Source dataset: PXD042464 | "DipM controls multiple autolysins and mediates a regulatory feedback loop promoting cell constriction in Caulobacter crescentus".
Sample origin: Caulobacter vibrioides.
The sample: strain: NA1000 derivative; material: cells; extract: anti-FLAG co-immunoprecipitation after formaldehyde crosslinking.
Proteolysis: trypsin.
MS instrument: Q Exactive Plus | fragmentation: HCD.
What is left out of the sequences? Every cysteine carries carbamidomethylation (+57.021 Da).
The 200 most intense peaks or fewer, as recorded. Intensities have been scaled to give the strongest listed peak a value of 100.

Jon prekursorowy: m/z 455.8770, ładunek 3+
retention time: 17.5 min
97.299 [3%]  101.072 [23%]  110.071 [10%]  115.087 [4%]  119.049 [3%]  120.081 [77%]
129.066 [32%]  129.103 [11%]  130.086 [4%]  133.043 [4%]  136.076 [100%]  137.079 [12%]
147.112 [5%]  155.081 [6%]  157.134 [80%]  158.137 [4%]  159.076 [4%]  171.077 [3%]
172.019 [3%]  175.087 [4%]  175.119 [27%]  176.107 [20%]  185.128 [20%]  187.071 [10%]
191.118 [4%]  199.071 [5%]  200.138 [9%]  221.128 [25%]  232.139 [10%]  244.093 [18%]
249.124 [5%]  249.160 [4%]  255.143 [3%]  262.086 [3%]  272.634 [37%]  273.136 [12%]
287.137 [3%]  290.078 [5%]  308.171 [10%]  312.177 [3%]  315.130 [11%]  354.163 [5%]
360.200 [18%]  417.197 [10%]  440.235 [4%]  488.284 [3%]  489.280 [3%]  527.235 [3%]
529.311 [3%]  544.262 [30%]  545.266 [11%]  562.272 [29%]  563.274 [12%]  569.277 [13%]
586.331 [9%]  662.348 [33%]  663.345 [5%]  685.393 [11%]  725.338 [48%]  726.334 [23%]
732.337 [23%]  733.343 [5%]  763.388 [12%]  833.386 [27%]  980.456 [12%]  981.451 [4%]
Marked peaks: {"101.07": "a2", "110.07": "imm(H)", "120.08": "imm(F)", "129.07": "b2", "136.08": "imm(Y)", "137.08": "imm(Y) isotope", "159.08": "int AD-CO", "175.12": "y1", "187.07": "int AD", "221.13": "int FT-CO", "244.09": "int GAD", "249.12": "int FT", "287.14": "a4", "312.18": "y2", "315.13": "b4", "417.20": "y6++", "440.24": "y3", "569.28": "y4", "732.34": "y5", "733.34": "y5 isotope", "833.39": "y6", "980.46": "y7", "981.45": "y7 isotope"}
Putative peptide: AGADAFTYEQHR (very high)
Mods: none
Monoisotopic mass: 1364.6109 Da
Matched intensity: 46%
Cleavages seen: 9 of 11
Precursor neutral mass: 1364.609 Da